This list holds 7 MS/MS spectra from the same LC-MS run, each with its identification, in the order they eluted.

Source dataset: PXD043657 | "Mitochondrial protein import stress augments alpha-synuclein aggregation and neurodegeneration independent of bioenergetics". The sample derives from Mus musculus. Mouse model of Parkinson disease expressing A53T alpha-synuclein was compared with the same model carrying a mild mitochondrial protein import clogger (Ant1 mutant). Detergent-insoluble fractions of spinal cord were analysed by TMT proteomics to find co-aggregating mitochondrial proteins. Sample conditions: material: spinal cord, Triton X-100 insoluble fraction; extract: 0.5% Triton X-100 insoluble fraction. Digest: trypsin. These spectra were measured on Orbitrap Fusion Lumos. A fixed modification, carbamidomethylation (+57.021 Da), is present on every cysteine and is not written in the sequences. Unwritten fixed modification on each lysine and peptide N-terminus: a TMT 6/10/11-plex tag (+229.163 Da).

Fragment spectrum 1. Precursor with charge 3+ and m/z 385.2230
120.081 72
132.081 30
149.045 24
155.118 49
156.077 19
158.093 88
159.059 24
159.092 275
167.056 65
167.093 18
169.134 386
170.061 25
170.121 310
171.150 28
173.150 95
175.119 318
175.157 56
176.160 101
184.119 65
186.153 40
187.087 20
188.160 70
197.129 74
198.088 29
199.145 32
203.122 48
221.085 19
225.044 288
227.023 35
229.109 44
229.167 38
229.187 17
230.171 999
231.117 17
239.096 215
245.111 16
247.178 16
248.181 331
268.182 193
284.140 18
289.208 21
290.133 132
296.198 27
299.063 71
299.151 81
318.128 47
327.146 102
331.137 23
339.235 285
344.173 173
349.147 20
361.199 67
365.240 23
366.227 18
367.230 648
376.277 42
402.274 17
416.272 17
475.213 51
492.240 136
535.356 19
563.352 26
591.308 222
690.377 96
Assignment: HPVVMWR
Chance of being right: 99%
Competing matches: none found
PTMs: only the fixed ones
Elemental formula: C51[13C]4H85N14[15N]O10S
Cleavages seen: 6 of 6
Source protein: Catenin alpha-3 (Ctnna3, Q65CL1)
Taxon: Mus musculus
Precursor neutral mass: 1152.647 Da
Fragment ions: y1-NH3 at 158.093, Imm-W at 159.092, y1 at 175.119, b1^2 at 184.119, intact tag at 230.171, PVV internal at 296.198, a1 at 339.235, y2-NH3 at 344.173, y2 at 361.199, b1 at 367.230, y3-NH3 at 475.213, y3 at 492.240, a3 at 535.356, b3 at 563.352, y4 at 591.308, y5 at 690.377

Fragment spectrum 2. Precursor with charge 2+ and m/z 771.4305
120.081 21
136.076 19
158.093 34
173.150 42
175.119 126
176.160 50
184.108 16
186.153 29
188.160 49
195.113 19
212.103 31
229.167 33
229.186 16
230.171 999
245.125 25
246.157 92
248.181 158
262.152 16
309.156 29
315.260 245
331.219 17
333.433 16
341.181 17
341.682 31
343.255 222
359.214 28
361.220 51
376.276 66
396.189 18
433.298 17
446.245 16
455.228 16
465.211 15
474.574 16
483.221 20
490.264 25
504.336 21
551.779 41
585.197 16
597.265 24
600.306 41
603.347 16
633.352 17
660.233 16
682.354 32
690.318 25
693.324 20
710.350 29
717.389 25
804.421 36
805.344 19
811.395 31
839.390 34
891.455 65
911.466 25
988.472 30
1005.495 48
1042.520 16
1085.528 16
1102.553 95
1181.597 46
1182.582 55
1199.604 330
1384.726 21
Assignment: IPPNSSNLEVSR
Chance of being right: 99%
Competing matches: none found
PTMs: only the fixed ones
Elemental formula: C63[13C]4H113N18[15N]O22
Cleavages seen: 11 of 11
Source protein: Ermin (Ermn, Q5EBJ4)
Taxon: Mus musculus
Precursor neutral mass: 1540.846 Da
Fragment ions: y1-NH3 at 158.093, y1 at 175.119, PN-CO internal at 184.108, PP internal at 195.113, PN internal at 212.103, intact tag at 230.171, y2-NH3 at 245.125, y2 at 262.152, PPN internal at 309.156, a1 at 315.260, b1 at 343.255, y3 at 361.220, PPNS internal at 396.189, PPNSS internal at 483.221, y4 at 490.264, y10^2 at 551.779, PPNSSN internal at 597.265, y11^2 at 600.306, y5 at 603.347, y6 at 717.389, y7 at 804.421, y8 at 891.455, y9-NH3 at 988.472, y9 at 1005.495, y10-NH3 at 1085.528, y10 at 1102.553, y11-H2O at 1181.597, y11-NH3 at 1182.582, y11 at 1199.604

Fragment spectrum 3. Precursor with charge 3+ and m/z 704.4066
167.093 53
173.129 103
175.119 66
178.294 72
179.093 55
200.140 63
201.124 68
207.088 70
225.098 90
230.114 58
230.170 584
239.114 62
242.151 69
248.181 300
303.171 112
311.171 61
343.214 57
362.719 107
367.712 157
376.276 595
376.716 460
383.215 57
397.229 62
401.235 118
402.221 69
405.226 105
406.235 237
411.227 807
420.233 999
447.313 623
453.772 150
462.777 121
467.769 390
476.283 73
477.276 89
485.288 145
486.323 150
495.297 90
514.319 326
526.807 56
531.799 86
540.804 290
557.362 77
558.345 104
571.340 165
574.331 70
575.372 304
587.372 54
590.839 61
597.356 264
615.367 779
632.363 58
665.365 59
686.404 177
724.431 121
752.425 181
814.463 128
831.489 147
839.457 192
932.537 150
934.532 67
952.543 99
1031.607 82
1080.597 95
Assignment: GNLTHSLQVTQQQAK
Chance of being right: 99%
Competing matches: none found
PTMs: only the fixed ones
Elemental formula: C85[13C]8H157N25[15N]2O28
Cleavages seen: 12 of 14
Source protein: Rootletin (Crocc, Q8CJ40)
Taxon: Mus musculus
Precursor neutral mass: 2110.198 Da
Fragment ions: SL-CO internal at 173.129, SL internal at 201.124, HS-H2O internal at 207.088, HS internal at 225.098, TQ internal at 230.114, intact tag at 230.170, TH internal at 239.114, LQ internal at 242.151, b5-H2O^2 at 367.712, y1 at 376.276, b5^2 at 376.716, b2 at 401.235, b6-H2O^2 at 411.227, b6^2 at 420.233, y2 at 447.313, b7-H2O^2 at 467.769, a3 at 486.323, b3 at 514.319, b8-H2O^2 at 531.799, b8^2 at 540.804, y3-H2O at 557.362, y3-NH3 at 558.345, y3 at 575.372, a4 at 587.372, b4-H2O at 597.356, b4 at 615.367, y4-NH3 at 686.404, a5 at 724.431, b5 at 752.425, y5-NH3 at 814.463, y5 at 831.489, b6 at 839.457, y6 at 932.537, b7-H2O at 934.532, b7 at 952.543, y7 at 1031.607, b8 at 1080.597

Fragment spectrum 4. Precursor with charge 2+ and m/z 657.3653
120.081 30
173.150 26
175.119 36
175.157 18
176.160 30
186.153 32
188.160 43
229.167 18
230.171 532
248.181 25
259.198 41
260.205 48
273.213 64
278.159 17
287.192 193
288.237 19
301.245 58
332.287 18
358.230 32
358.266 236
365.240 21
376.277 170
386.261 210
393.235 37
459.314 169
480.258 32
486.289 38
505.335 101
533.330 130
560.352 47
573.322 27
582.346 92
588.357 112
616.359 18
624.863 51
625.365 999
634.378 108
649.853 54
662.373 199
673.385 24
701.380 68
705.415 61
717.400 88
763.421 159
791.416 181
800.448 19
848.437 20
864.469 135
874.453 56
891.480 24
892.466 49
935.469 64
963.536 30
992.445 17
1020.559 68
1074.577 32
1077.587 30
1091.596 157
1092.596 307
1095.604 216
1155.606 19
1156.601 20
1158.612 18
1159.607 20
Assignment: GVFEEM(ox)K
Chance of being right: 99%
Competing matches: none found
PTMs: oxidation on M6
Elemental formula: C53[13C]8H98N10[15N]2O17S
Cleavages seen: 6 of 6
Source protein: Disintegrin and metalloproteinase domain-containing protein 23 (Adam23, Q9R1V7)
Taxon: Mus musculus
Precursor neutral mass: 1312.716 Da
Fragment ions: Imm-F at 120.081, intact tag at 230.171, a1 at 259.198, b1 at 287.192, a2 at 358.266, y1 at 376.277, b2 at 386.261, y2-CH4SO at 459.314, a3 at 505.335, b3 at 533.330, y3-CH4SO at 588.357, precursor-CH4SO^2 at 625.365, a4 at 634.378, b4 at 662.373, y4-CH4SO at 717.400, a5 at 763.421, b5 at 791.416, y5-CH4SO at 864.469, b6-CH4SO at 874.453, y6-CH4SO at 963.536

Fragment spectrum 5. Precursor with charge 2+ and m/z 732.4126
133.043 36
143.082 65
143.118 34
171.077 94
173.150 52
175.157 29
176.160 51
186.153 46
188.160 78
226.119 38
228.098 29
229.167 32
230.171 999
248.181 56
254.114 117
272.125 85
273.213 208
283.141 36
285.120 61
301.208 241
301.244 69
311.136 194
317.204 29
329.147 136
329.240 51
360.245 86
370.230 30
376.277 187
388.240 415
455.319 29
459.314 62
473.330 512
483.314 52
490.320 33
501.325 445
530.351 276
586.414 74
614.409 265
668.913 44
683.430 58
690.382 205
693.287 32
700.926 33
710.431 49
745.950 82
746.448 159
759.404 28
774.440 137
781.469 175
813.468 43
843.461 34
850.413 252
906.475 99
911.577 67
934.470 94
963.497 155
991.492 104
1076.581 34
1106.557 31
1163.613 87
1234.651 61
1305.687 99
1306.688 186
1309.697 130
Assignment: ASLLCCGPK
Chance of being right: 99%
Competing matches: none found
PTMs: only the fixed ones
Elemental formula: C57[13C]8H112N14[15N]2O17S2
Cleavages seen: 8 of 8
Source protein: Ribonuclease kappa (Rnasek, Q8K3C0)
Taxon: Mus musculus
Precursor neutral mass: 1462.811 Da
Fragment ions: Imm-C(cam) at 133.043, intact tag at 230.171, a1 at 273.213, b1 at 301.208, a2 at 360.245, b2-H2O at 370.230, y1 at 376.277, b2 at 388.240, y2-H2O at 455.319, y2 at 473.330, b3-H2O at 483.314, b3 at 501.325, y3 at 530.351, a4 at 586.414, b4 at 614.409, y4 at 690.382, a5 at 746.448, b5 at 774.440, y5 at 850.413, a6 at 906.475, b6 at 934.470, y6 at 963.497, b7 at 991.492, y7 at 1076.581, y8 at 1163.613

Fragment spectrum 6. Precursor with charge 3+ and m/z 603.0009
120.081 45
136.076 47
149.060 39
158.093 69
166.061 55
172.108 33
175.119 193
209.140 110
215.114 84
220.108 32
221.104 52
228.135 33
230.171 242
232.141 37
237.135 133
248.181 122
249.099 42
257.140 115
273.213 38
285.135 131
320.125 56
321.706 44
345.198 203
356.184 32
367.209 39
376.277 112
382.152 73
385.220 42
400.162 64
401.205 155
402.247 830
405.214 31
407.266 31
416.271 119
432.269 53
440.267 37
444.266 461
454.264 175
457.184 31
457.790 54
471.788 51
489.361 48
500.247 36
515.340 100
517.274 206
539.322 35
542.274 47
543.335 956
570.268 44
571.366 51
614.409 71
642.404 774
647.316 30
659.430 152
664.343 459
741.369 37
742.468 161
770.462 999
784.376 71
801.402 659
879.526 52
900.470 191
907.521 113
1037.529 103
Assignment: DVVVQHVHFDGLGR
Chance of being right: 99%
Competing matches: none found
PTMs: only the fixed ones
Elemental formula: C78[13C]4H128N23[15N]O22
Cleavages seen: 12 of 13
Source protein: Sorting and assembly machinery component 50 homolog (Samm50, Q8BGH2)
Taxon: Mus musculus
Precursor neutral mass: 1805.981 Da
Fragment ions: Imm-F at 120.081, y1-NH3 at 158.093, y1 at 175.119, HV-CO internal at 209.140, y2-NH3 at 215.114, VQ internal at 228.135, intact tag at 230.171, y2 at 232.141, HV internal at 237.135, HF-CO internal at 257.140, HF internal at 285.135, FDG internal at 320.125, b1 at 345.198, y4-NH3 at 385.220, HFD internal at 400.162, y7^2 at 401.205, y4 at 402.247, a2 at 416.271, b2 at 444.266, b6^2 at 454.264, HFDG internal at 457.184, y5-NH3 at 500.247, a3 at 515.340, y5 at 517.274, b3 at 543.335, a4 at 614.409, b4 at 642.404, y6-NH3 at 647.316, y6 at 664.343, a5 at 742.468, b5 at 770.462, y7-NH3 at 784.376, y7 at 801.402, a6 at 879.526, y8 at 900.470, b6 at 907.521, y9 at 1037.529

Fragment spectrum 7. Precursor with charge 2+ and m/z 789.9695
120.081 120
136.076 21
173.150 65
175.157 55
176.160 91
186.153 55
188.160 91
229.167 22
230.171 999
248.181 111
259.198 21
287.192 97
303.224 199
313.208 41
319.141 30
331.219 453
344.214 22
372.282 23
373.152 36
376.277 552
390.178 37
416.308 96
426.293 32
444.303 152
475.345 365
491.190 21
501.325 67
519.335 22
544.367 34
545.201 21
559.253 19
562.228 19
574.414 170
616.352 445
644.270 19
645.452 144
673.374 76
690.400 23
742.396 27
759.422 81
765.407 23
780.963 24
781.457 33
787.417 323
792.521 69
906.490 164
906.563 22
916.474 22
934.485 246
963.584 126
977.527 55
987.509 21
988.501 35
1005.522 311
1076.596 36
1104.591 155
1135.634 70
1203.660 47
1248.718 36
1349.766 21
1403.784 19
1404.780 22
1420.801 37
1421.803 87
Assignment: TIGDGNFAVVK
Chance of being right: 99%
Competing matches: none found
PTMs: only the fixed ones
Elemental formula: C66[13C]8H121N15[15N]2O20
Cleavages seen: 10 of 10
Source protein: Serine/threonine-protein kinase DCLK1 (Dclk1, Q9JLM8)
Taxon: Mus musculus
Precursor neutral mass: 1577.924 Da
Fragment ions: Imm-F at 120.081, intact tag at 230.171, a1 at 303.224, GNF internal at 319.141, b1 at 331.219, y1 at 376.277, GNFA internal at 390.178, a2 at 416.308, b2-H2O at 426.293, b2 at 444.303, y2 at 475.345, b3 at 501.325, y3 at 574.414, b4 at 616.352, y4 at 645.452, b5 at 673.374, a6 at 759.422, precursor-H2O^2 at 780.963, precursor-NH3^2 at 781.457, b6 at 787.417, y5 at 792.521, a7 at 906.490, y6 at 906.563, b7-H2O at 916.474, b7 at 934.485, y7 at 963.584, a8 at 977.527, b8-H2O at 987.509, b8-NH3 at 988.501, b8 at 1005.522, a9 at 1076.596, b9 at 1104.591, y9 at 1135.634, b10 at 1203.660, y10 at 1248.718